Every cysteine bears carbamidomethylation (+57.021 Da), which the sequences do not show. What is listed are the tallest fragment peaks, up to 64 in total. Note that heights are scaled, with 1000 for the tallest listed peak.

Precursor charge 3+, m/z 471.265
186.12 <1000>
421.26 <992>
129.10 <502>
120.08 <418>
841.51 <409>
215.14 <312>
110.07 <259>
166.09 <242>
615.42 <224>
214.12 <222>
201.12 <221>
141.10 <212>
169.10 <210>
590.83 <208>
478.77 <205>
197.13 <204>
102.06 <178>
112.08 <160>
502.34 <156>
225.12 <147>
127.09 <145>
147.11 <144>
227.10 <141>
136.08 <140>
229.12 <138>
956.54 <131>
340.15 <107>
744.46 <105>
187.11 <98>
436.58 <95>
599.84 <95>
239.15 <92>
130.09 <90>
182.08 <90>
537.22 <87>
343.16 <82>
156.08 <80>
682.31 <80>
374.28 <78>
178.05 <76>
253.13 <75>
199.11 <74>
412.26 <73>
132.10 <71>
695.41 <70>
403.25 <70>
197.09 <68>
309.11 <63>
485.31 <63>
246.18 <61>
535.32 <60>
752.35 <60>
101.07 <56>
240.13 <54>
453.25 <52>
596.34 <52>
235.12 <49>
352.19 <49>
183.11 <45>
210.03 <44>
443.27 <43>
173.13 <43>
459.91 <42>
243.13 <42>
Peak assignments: 186.12 (a2) | 421.26 (y7++) | 129.10 (y1-H2O) | 841.51 (y7) | 215.14 (EI-CO internal) | 615.42 (y5) | 214.12 (b2) | 201.12 (VE-CO internal) | 590.83 (y10-H2O++) | 478.77 (y8++) | 102.06 (imm(E)) | 502.34 (y4) | 225.12 (EI-H2O internal) | 147.11 (y1) | 227.10 (PE internal) | 229.12 (VE internal) | 956.54 (y8) | 744.46 (y6) | 599.84 (y10++) | 130.09 (y1-NH3) | 343.16 (b3) | 374.28 (y3) | 199.11 (PE-CO internal) | 412.26 (y7-H2O++) | 695.41 (PEIQKV internal) | 197.09 (b2-NH3) | 485.31 (y4-NH3) | 246.18 (y2) | 535.32 (y9++) | 101.07 (imm(Q)) | 596.34 (PEIQK internal) | 243.13 (EI internal)
Suggested sequence: NVEIDPEIQKVK
Confidence: 99%
Next best: none close
Chemical formula: C62H106N16O21
Calculated monoisotopic mass: 1410.7718 Da
Explained intensity: 64%
Source protein: Keratin, type II cytoskeletal 1 (KRT1, P04264)
Protein's organism: Homo sapiens
Precursor neutral mass: 1410.773 Da
Cleavage: one end was not made by the enzyme
Residues whose order the peaks leave open: N1-V2

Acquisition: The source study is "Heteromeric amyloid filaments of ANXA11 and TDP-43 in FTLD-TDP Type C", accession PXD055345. This one is from Homo sapiens. Experimental condition: material: prefrontal cortex, sarkosyl-insoluble filament extract; clinical group: FTLD-TDP type C; extract: sarkosyl-insoluble, chymotrypsin digest; fraction: 3. The proteins underwent chymotrypsin digestion. Instrument: Q Exactive Plus (fragmentation by HCD).